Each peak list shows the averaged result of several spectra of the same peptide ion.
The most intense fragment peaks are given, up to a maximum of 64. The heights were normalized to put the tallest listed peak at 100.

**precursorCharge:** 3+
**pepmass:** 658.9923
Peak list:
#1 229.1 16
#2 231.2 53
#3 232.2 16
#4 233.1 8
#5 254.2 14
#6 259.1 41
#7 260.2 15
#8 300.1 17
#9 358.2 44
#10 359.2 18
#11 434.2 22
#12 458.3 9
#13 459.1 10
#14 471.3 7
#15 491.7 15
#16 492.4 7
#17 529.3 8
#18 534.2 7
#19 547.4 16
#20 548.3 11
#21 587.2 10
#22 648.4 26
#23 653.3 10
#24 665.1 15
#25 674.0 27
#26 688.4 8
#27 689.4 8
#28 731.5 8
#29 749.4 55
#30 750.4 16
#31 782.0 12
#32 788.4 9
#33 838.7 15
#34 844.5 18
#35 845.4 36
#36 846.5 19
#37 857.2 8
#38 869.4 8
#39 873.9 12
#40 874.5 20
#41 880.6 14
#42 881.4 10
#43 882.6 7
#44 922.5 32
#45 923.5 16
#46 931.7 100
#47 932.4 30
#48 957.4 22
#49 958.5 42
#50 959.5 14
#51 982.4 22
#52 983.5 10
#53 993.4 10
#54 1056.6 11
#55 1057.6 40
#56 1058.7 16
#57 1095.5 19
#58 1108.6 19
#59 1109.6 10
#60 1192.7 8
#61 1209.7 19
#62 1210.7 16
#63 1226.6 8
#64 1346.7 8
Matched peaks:
| m/z | ion |
|---|---|
| 434.2 | y3 |
| 547.4 | y4 |
| 648.4 | y5 |
| 749.4 | y6 |
| 880.6 | y7 |
| 993.4 | y8 |
| 1108.6 | y9 |
| 1209.7 | y10 |
| 1346.7 | y11 |
| 674.0 | y11²⁺ |
| 731.5 | y12²⁺ |
| 782.0 | y13²⁺ |
| 838.7 | y14²⁺ |
| 873.9 | y15²⁺ |
| 931.7 | y16²⁺ |
| 229.1 | b2 |
| 300.1 | b3 |
| 982.4 | b9 |
| 491.7 | b9²⁺ |
| 1095.5 | b10 |
| 1226.6 | b11 |
| 529.3 | y4-H2O |
| 1192.7 | y10-NH3 |
| 922.5 | y16-H2O²⁺ |
| 653.3 | p-H2O³⁺ |
| 750.4 | y6+i |
| 983.5 | b9+i |
| 1109.6 | y9+i |
| 1210.7 | y10+i |
Candidates:
1. IN[Deamidated]ALTDHTDLMTTLMQR (prob. 0.99)
Intensity explained: 48%
From protein: Inner membrane protein YejM (yejM, P0AD27)
Residues: 485-501
Taxon: Escherichia coli

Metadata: Sample from Escherichia coli. Fragmentation was done with HCD. Fragment tolerance: 0.5 m/z.